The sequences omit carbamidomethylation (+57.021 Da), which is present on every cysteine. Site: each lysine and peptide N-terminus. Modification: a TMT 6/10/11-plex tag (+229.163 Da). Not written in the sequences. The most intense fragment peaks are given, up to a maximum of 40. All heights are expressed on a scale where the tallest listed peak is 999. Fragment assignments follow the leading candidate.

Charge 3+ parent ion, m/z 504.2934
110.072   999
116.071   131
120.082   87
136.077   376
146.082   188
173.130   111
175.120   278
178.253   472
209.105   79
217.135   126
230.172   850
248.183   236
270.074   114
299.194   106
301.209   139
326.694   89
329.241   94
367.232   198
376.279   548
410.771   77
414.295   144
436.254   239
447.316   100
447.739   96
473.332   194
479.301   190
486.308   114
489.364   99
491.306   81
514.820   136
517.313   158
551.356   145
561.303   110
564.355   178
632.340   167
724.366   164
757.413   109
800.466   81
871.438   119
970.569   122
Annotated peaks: 110.07: imm(H); 175.12: y1; 230.17: intact tag; 301.21: b1; 414.30: b2; 517.31: y5; 551.36: b3; 632.34: y6
Ranked matches:
  AIHQTVDGTALR, probability 0.99
Theoretical neutral mass: 1509.8466 Da; Precursor error: +7.8 ppm; Matched intensity: 36%; From protein: Polynucleotide adenylyltransferase region (Dhaf_3428, B8FPL4); Residues: 806-817; Species: Desulfitobacterium hafniense; Residues the ladder does not order: Q4-V6, G8-L11

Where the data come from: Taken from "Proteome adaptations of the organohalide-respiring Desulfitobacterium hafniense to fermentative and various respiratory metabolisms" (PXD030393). The sample was obtained from Desulfitobacterium hafniense DCB-2. Proteolytic enzyme: trypsin. Setup: Orbitrap Fusion Lumos, HCD.